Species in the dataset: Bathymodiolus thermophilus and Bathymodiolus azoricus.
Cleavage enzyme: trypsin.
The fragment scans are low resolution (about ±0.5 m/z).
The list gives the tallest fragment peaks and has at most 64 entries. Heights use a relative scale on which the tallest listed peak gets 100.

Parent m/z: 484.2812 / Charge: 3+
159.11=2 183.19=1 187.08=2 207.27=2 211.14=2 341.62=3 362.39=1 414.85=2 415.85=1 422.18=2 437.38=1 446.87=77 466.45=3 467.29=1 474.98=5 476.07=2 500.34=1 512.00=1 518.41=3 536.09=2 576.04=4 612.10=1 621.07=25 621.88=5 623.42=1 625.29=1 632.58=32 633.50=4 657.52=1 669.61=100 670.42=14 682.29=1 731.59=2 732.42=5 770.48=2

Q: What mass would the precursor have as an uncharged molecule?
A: Applying (m/z − 1.00728) × 3 yields 1449.822 Da.

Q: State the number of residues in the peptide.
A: Residue count: 13.

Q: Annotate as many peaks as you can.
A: y(12)++ at 669.61, y(12)+++ at 446.87, y(11)++ at 621.07, y(5)+ at 518.41, a(5)+ at 466.45, y(6)++ at 341.62, y(9)++ at 536.09, b(7)+ at 770.48

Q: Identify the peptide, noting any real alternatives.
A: IPAVLEFYGVSKK
How sure: 0.99
Other possibilities: none close